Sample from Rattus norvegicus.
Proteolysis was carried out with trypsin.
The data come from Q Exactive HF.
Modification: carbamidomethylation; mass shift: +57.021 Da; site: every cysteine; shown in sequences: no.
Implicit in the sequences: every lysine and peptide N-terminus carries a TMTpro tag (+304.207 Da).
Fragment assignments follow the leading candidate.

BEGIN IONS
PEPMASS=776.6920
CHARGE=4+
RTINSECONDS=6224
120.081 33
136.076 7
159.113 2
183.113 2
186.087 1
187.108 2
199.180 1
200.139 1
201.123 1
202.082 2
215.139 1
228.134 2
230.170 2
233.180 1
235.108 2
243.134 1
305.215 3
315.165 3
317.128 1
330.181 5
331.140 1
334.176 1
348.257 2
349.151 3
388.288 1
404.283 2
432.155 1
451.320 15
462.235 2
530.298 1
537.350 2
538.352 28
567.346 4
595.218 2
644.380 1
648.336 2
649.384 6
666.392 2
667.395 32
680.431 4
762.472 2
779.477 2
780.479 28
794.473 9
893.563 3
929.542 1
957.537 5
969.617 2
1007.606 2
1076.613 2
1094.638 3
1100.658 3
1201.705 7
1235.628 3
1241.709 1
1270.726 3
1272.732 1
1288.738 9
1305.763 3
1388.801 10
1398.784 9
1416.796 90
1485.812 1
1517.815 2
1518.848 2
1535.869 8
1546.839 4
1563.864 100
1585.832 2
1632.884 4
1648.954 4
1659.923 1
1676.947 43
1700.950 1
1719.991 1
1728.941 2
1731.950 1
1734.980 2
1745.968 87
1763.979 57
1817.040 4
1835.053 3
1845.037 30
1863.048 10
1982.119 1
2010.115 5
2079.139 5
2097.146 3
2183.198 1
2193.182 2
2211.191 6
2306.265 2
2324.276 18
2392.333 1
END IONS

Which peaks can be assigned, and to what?
451.320 is y1, 538.352 is y2, 667.395 is y3, 780.479 is y4, 893.563 is y5, 1007.606 is y6, 1094.638 is y7, 1241.709 is y8, 969.617 is b6, 1100.658 is b7, 1201.705 is b8, 1288.738 is b9, 1416.796 is b10, 1563.864 is b11, 1676.947 is b12, 1763.979 is b13, 1863.048 is b14, 2010.115 is b15, 2097.146 is b16, 2211.191 is b17, 2324.276 is b18, 649.384 is y3-H2O, 762.472 is y4-H2O, 1270.726 is b9-H2O, 1398.784 is b10-H2O, 1546.839 is b11-NH3, 1659.923 is b12-NH3, 1745.968 is b13-H2O, 1845.037 is b14-H2O, 2079.139 is b16-H2O, 2193.182 is b17-H2O, 2306.265 is b18-H2O, 1388.801 is a10, 1535.869 is a11, 1648.954 is a12, 1835.053 is a14, 1982.119 is a15, 2183.198 is a17, 159.113 is int. SV-CO, 183.113 is int. IS-H2O, 187.108 is int. SV, 200.139 is int. NL-CO, 201.123 is int. IS, 202.082 is int. SN, 215.139 is int. LE-CO, 228.134 is int. NL, 235.108 is int. FS, 243.134 is int. LE, 315.165 is int. SNL, 331.140 is int. FSN-H2O, 334.176 is int. SVF, 349.151 is int. FSN, 462.235 is int. FSNL, 120.081 is Imm-F, 305.215 is whole tag

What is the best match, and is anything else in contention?
GLRPQLMTSQFISVFSNLLESK
Assignment confidence: 99%

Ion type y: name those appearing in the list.
y1, y2, y3, y4, y5, y6, y7 and y8.